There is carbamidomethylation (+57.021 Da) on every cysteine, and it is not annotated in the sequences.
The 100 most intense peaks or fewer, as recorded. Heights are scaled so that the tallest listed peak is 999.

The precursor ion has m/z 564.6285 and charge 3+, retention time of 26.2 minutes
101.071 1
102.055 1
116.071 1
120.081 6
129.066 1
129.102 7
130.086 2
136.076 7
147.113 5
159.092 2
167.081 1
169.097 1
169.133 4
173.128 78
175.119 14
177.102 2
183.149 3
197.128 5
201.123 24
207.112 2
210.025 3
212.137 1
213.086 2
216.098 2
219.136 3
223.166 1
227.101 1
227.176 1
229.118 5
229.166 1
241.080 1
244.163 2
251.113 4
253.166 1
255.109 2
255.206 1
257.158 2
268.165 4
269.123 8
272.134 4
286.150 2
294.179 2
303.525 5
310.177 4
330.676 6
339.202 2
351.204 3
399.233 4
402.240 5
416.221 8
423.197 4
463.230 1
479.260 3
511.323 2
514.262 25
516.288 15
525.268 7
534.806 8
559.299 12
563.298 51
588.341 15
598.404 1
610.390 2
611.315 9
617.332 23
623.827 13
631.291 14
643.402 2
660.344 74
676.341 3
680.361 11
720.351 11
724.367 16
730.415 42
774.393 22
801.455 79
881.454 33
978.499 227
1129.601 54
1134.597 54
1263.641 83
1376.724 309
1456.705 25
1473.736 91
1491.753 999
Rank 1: SLDIERPTYTNLNR
Chance of being right: 0.99
Close rivals: none
Modifications: none; Chemical formula: C72H118N22O25; Theoretical neutral mass: 1690.8638 Da; Share of listed intensity explained: 77%; Cleavages seen: 9 of 13; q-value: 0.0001; Measured neutral mass: 1690.864 Da; Residues whose order the peaks leave open: S1-L2, T8-Y9, N11-N13
Peaks accounted for: 175.119 -> y1 | 516.288 -> y4 | 617.332 -> y5 | 881.454 -> y7 | 978.499 -> y8 | 1134.597 -> y9 | 1263.641 -> y10 | 1376.724 -> y11 | 1491.753 -> y12 | 201.123 -> b2 | 272.134 -> y2-NH3 | 1473.736 -> y12-H2O | 173.128 -> a2 | 216.098 -> internal TN | 229.118 -> internal LD | 286.150 -> internal ER | 399.233 -> internal IER | 514.262 -> internal DIER | 102.055 -> Imm-E | 136.076 -> Imm-Y

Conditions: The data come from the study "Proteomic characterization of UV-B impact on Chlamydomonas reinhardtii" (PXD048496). The sample comes from Chlamydomonas reinhardtii. Sample conditions: material: cells, membrane-enriched pellet; treatment: control (UV-B blocked); time: 16 h; medium: High Salt Medium. Protease used: trypsin. MS used: Q Exactive HF.